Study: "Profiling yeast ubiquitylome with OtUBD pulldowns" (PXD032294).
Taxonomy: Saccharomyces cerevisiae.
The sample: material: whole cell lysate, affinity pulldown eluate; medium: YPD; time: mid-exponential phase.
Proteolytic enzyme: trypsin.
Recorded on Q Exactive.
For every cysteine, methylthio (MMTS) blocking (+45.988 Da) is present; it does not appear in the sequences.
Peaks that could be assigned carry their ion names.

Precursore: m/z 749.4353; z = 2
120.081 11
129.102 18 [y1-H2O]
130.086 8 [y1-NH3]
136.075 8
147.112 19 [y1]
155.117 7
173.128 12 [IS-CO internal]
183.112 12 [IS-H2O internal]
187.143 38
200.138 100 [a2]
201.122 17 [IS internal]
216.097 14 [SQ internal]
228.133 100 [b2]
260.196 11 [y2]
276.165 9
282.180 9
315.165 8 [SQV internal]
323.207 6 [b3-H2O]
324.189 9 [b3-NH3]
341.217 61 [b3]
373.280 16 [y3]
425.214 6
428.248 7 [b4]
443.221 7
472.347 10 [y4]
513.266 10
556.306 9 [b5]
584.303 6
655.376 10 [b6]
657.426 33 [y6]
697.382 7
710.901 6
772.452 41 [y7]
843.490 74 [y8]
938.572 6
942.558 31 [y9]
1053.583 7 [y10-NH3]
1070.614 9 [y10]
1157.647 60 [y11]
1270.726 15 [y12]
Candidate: NLISQVAN[+0.9840]GQVLIK
Probability: 0.99
Next best: none in contention
Modifications: deamidation on N8 | Formula: C66H116N18O21 | Calculated monoisotopic mass: 1496.8562 Da | Explained intensity: 85% | Cleavages seen: 11 of 13 | Source protein: Dolichyl-diphosphooligosaccharide--protein glycosyltransferase subunit 1 (OST1, P41543) | Location: 425-438 | Species: Saccharomyces cerevisiae | Order taken from the database: N1-L2, G9-Q10